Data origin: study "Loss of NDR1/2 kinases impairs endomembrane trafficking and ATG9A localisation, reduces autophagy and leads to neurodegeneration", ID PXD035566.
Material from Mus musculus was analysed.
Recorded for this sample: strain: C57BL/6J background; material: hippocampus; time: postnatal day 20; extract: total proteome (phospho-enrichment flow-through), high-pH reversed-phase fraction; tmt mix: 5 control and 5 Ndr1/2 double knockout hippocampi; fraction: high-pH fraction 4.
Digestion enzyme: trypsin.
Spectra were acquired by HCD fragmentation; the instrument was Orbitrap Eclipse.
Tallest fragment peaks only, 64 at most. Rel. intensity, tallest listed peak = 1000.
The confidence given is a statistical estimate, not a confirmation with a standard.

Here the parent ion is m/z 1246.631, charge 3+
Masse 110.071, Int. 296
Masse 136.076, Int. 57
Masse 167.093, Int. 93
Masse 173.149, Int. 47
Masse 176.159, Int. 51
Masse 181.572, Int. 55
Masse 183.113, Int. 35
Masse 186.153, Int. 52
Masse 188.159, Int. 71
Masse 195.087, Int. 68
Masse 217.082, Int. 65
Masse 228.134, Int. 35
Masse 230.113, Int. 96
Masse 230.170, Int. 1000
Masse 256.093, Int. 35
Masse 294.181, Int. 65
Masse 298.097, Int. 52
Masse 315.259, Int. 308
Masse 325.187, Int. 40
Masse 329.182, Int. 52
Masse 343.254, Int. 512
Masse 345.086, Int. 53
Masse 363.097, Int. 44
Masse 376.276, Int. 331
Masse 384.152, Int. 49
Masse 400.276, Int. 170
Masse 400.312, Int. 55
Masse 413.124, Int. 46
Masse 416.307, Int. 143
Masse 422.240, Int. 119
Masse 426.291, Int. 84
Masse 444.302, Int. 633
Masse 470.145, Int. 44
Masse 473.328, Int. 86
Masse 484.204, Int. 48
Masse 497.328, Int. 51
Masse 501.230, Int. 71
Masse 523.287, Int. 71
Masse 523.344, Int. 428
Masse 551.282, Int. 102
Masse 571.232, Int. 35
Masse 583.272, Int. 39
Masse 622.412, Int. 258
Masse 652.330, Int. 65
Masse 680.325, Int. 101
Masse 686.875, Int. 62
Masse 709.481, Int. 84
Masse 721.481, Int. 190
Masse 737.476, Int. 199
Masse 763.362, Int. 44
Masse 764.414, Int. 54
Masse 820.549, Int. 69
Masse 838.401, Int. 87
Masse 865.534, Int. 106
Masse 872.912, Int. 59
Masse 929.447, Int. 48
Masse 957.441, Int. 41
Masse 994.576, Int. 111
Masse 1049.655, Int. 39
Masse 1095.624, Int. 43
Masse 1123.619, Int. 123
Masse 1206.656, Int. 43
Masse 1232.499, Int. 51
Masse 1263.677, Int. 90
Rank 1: [TMT6plex]-LTPPVQEEM[Oxidation]GHC[Carbamidomethyl]DSVYLSEVGDTQVVVFK[TMT6plex] - probable
Modifications: a TMT 6/10/11-plex tag on the N-terminus, oxidation on M9, carbamidomethylation on C12 and a TMT 6/10/11-plex tag on K29 | Theoretical neutral mass: 3736.8734 Da | Matched intensity: 81% | Cleavages seen: 12 of 28 | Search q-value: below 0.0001 | Order taken from the database: P3-V5, M9-D22, T23-Q24
Peak identities:
H immonium 110.071
Y immonium 136.076
internal-GH-CO 167.093
internal-GH 195.087
internal-SE 217.082
internal-VQ 228.134
internal-TQ 230.113
tag ion 230.170
internal-PPV 294.181
internal-HC[Carbamidomethyl] 298.097
a1 315.259
internal-PVQ 325.187
internal-TQV 329.182
b1 343.254
internal-C[Carbamidomethyl]DS-H2O 345.086
internal-C[Carbamidomethyl]DS 363.097
y1 376.276
internal-HC[Carbamidomethyl]D 413.124
a2 416.307
internal-PPVQ 422.240
b2-H2O 426.291
b2 444.302
internal-GHC[Carbamidomethyl]D 470.145
y2 523.344
internal-PPVQE 551.282
internal-PVQEE 583.272
y3 622.412
internal-PPVQEE 680.325
a5 709.481
y4 721.481
b5 737.476
y5 820.549
b6 865.534
b7 994.576
y7 1049.655
a8 1095.624
b8 1123.619
b9-CH4SO 1206.656
b10-CH4SO 1263.677